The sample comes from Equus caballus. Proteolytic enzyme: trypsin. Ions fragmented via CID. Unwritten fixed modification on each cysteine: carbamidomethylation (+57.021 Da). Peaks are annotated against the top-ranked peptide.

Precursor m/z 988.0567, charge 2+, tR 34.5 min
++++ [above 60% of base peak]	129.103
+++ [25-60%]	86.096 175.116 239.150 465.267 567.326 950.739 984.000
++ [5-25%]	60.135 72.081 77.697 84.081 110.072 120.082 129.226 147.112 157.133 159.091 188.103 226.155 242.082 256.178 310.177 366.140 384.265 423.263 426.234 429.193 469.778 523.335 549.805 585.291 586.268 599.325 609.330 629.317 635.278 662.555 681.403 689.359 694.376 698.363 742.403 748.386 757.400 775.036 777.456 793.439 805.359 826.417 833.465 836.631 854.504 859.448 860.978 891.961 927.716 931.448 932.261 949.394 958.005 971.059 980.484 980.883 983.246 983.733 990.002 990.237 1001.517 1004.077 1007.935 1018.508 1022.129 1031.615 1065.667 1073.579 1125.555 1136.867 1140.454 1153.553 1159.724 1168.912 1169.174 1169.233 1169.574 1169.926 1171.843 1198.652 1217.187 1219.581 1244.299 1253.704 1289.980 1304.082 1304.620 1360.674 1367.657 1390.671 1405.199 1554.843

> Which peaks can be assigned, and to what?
{"immonium V": 72.08, "immonium K-NH3": 84.08, "immonium L/I": 86.10, "y1-H2O+": 129.10, "y1+": 147.11, "immonium W": 159.09, "b2-NH3+": 239.15, "b2+": 256.18, "y2+": 310.18, "y3+": 423.26, "b5+": 567.33, "y4+": 609.33, "b7+": 777.46, "b14++": 833.47, "y9+": 1198.65, "b11+": 1253.70}

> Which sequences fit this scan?
VRPVDPIEYLALWIYK - very high, 99%

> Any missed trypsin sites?
Count: 0.

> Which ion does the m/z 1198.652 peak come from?
m/z 1198.652 is assigned as y9+, that is, the last 9 residues (EYLALWIYK), charge 1+.